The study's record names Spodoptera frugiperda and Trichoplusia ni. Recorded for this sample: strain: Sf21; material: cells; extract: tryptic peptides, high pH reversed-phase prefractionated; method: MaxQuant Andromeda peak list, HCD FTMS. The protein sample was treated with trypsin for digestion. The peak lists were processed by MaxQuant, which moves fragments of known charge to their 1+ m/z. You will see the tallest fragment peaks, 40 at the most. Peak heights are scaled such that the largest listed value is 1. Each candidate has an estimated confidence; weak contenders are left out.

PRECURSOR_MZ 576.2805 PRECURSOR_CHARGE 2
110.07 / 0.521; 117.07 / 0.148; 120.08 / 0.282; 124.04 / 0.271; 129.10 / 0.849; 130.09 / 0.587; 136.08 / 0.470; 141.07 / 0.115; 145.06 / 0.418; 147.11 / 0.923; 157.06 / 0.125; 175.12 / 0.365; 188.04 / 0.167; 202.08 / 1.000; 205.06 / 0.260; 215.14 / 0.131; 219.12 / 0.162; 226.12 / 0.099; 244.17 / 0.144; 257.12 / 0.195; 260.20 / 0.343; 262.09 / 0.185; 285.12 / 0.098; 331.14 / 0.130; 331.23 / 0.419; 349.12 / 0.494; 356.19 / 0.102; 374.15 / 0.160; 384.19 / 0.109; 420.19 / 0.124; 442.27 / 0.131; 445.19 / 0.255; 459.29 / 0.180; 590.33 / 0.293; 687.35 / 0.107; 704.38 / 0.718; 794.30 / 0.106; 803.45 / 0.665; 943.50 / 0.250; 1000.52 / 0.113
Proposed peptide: SGGM[+15.9949]VNMQALK (0.99)
Calculated monoisotopic mass: 1150.5475 Da | Precursor mass error: -0.9 ppm | Intensity explained: 72% | Measured neutral mass: 1150.546 Da
Identified fragments: 147.11 = y1, 260.20 = y2, 331.23 = y3, 459.29 = y4, 590.33 = y5, 704.38 = y6, 803.45 = y7, 145.06 = b2, 202.08 = b3, 349.12 = b4, 129.10 = y1-H2O, 130.09 = y1-NH3, 442.27 = y4-NH3, 687.35 = y6-NH3, 943.50 = y9-CH4SO, 1000.52 = y10-CH4SO, 285.12 = b4-CH4SO, 384.19 = b5-CH4SO, 117.07 = a2, 205.06 = int. GM[+15.9949], 262.09 = int. GGM[+15.9949], 331.14 = int. MQA, 374.15 = int. NMQ, 445.19 = int. NMQA